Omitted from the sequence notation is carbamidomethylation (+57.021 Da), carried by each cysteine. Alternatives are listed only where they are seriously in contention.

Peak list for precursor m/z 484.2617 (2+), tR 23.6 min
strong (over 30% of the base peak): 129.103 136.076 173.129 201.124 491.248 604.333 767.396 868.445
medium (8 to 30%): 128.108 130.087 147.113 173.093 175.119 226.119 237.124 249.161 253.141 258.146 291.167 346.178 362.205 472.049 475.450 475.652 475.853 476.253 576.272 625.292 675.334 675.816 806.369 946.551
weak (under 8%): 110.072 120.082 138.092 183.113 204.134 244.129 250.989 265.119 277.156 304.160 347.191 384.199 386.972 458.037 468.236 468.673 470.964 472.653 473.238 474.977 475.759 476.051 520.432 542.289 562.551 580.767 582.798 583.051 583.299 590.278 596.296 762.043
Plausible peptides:
1) VTYIEASGK (99%)
Mods: none
Share of listed intensity explained: 59%
Source protein: Tartrate-resistant acid phosphatase type 5 (ACP5, P13686)
Position in protein: 304-312
Identified fragments: 147.113 [y1] | 204.134 [y2] | 291.167 [y3] | 362.205 [y4] | 491.248 [y5] | 604.333 [y6] | 767.396 [y7] | 384.199 [y7²⁺] | 868.445 [y8] | 201.124 [b2] | 129.103 [y1-H2O] | 130.087 [y1-NH3] | 173.093 [y4-NH3²⁺] | 473.238 [y5-H2O] | 237.124 [y5-H2O²⁺] | 183.113 [b2-H2O] | 346.178 [b3-H2O] | 173.129 [a2] | 249.161 [int YI-CO] | 265.119 [int TY] | 277.156 [int YI] | 136.076 [immonium Y]

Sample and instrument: The sample was taken from Homo sapiens. Peptides were fragmented with HCD.